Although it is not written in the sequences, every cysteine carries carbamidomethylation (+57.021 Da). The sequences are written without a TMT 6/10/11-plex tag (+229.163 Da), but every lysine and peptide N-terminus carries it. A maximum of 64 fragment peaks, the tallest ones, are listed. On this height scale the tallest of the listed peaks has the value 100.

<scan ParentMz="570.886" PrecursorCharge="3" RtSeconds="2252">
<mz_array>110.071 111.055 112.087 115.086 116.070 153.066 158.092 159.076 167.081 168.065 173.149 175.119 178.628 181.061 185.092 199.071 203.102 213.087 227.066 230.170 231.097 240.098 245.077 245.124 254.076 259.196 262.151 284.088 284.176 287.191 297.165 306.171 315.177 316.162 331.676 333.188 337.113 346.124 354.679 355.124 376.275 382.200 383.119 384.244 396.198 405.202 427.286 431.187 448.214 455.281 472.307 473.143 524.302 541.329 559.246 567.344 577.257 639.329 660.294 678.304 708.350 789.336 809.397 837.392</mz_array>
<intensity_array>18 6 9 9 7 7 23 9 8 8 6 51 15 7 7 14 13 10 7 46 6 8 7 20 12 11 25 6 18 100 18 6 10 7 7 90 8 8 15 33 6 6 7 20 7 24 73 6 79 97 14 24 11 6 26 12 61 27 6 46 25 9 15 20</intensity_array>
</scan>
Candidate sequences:
  GPAS(ph)DS(ph)ETEDASR	98%
Mods: phosphorylation on S4 and phosphorylation on S6
Matched intensity: 69%
Backbone bonds with an ion: 9 of 12
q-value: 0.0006
Protein match: Protein IWS1 homolog (IWS1, Q96ST2)
Residues: 310-322
Taxon: Homo sapiens
Neutral mass: 1709.636 Da
Stretches of unproven order: S4-E7
Peak identities:
287.191 b_1+
455.281 b_3+
333.188 y_3+
448.214 y_4+
427.286 a_3+
577.257 y_5+
175.119 y_1+
678.304 y_6+
230.170 cleaved tag
639.329 b_5-H3PO4+
559.246 y_5-H2O+
262.151 y_2+
158.092 y_1-NH3+
245.124 y_2-NH3+
384.244 b_2+
203.102 int. ET-CO
259.196 a_1+
524.302 b_4-H3PO4+
315.177 y_3-H2O+
213.087 int. ET-H2O
112.087 immonium R-NH3
159.076 int. AS
789.336 y_7-H2O+
346.124 int. TED
316.162 y_3-NH3+
245.077 int. ED
227.066 int. ED-H2O
431.187 y_4-NH3+
231.097 int. ET
660.294 y_6-H2O+

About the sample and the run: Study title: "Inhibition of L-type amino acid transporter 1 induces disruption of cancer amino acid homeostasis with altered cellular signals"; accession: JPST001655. The sample is from Homo sapiens. Conditions of this sample: material: biliary tract cancer cells; strain: KKU-100; time: 15 min; extract: Fe(III)-IMAC phosphopeptide enrichment. Protease used: trypsin. Run on Q Exactive.